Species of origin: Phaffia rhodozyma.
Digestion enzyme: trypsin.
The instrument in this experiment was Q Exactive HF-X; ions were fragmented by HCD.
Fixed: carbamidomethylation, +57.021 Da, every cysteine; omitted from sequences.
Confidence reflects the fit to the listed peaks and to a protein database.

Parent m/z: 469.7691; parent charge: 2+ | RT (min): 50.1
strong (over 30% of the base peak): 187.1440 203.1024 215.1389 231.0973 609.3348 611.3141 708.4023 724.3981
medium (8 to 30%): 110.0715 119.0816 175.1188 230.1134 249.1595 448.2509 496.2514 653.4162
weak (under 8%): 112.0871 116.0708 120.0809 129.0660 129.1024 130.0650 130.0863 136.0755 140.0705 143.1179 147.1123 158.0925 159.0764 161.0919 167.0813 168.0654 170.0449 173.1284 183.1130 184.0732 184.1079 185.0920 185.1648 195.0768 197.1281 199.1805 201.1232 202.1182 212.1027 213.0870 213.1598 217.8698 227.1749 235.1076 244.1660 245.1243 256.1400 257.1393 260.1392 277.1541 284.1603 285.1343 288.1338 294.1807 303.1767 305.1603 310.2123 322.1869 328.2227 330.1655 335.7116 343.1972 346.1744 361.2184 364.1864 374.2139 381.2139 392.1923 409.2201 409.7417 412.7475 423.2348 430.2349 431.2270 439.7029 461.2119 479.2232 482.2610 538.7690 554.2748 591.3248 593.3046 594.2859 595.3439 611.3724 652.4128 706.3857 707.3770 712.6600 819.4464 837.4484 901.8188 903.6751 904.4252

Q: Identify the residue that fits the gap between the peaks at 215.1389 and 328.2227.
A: A difference of 113.0838 is observed; it matches leucine or isoleucine (L/I), residue mass 113.0841.

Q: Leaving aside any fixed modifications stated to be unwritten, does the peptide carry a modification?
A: No, none.

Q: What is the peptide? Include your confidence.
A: TLLYSVSR
Probability correct: 99%
Alternative assignments: none

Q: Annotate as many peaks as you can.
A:
mz,ion
187.14,a2
724.40,y6
611.31,y5
215.14,b2
448.25,y4
175.12,y1
249.16,int LY-CO
136.08,imm(Y)
328.22,b3
245.12,y2-NH3
199.18,int LL-CO
158.09,y1-NH3
361.22,y3
593.30,y5-H2O
227.17,int LL
706.39,y6-H2O
346.17,int LYS-H2O
277.15,int LY
364.19,int LYS
431.23,y4-NH3
707.38,y6-NH3
197.13,b2-H2O
594.29,y5-NH3
310.21,b3-H2O
112.09,imm(R-NH3)
Probably mixed in: TEVLSSFR (2+), giving b2 231.10, y2 322.19, b3 330.17, y3 409.22, y4 496.25, y5 609.33, y6 708.40, y7 837.45